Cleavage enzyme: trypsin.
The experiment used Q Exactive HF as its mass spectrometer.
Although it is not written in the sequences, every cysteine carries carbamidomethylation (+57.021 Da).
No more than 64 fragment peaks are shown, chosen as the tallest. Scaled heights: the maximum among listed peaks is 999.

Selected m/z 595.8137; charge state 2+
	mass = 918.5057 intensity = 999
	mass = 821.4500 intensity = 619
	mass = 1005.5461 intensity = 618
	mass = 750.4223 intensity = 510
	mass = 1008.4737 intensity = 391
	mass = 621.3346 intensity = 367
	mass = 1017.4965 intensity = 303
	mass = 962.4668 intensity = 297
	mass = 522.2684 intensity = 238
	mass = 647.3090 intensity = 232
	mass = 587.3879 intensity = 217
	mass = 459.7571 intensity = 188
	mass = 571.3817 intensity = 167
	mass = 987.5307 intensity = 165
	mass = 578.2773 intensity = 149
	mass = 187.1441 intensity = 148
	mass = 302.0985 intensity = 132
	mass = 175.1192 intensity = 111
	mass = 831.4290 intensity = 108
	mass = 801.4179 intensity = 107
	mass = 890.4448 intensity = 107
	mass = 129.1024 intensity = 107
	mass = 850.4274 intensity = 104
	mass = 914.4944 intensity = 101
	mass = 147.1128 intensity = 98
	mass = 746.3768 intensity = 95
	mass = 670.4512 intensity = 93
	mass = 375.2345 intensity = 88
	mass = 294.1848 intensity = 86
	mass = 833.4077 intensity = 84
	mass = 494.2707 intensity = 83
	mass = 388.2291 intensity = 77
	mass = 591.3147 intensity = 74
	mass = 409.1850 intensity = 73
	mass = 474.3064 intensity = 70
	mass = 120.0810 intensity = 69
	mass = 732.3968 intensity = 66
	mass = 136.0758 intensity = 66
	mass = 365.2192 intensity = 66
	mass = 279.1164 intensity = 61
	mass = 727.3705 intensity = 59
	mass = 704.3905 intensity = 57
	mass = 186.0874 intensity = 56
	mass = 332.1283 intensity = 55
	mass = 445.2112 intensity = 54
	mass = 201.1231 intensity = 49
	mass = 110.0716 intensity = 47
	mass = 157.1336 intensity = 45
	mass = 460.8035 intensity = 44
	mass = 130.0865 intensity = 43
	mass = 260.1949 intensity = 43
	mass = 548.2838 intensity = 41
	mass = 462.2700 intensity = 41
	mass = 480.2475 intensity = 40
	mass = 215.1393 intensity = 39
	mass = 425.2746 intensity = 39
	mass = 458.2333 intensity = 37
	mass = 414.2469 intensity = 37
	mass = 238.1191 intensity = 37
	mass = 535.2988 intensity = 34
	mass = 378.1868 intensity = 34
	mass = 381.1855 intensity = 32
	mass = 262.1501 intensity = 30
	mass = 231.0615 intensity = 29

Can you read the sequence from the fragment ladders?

With a charge of 2+, the precursor at m/z 595.8137 amounts to 1189.613 Da as a neutral molecule.

y-ion series, C-terminus onward, starting at 19.018 (water plus a proton):
y1 175.1192: +156.1014 = R
y2 262.1501: +87.0309 = S
y3 375.2345: +113.0844 = L/I
y4 474.3064: +99.0719 = V
y5 587.3879: +113.0815 = L/I
y6 750.4223: +163.0344 = M(+31.99)
y7 821.4500: +71.0277 = A
y8 918.5057: +97.0557 = P
y9 1005.5461: +87.0404 = S
Beyond the last y ion, up to the whole peptide (MH+): 185.07 = possibly A + N, or G + Q (order not shown)

Partial sequence: <gap 185.07>SPAM(+31.99)LVLSR. Any L could be I.

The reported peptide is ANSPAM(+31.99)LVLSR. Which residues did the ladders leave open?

- AN: calculated 185.080, observed 185.07
Peptide mass: 1189.613 Da (calculated).

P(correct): 90%
Peak labels:
175.1192,y1
186.0874,b2
201.1231,internal LS
262.1501,y2
332.1283,internal PAM(+31.99)
375.2345,y3
445.2112,internal PAM(+31.99)L
459.7571,y8 2+
474.3064,y4
494.2707,y9-H2O 2+
587.3879,y5
732.3968,y6-H2O
750.4223,y6
821.4500,y7
918.5057,y8
987.5307,y9-H2O
1005.5461,y9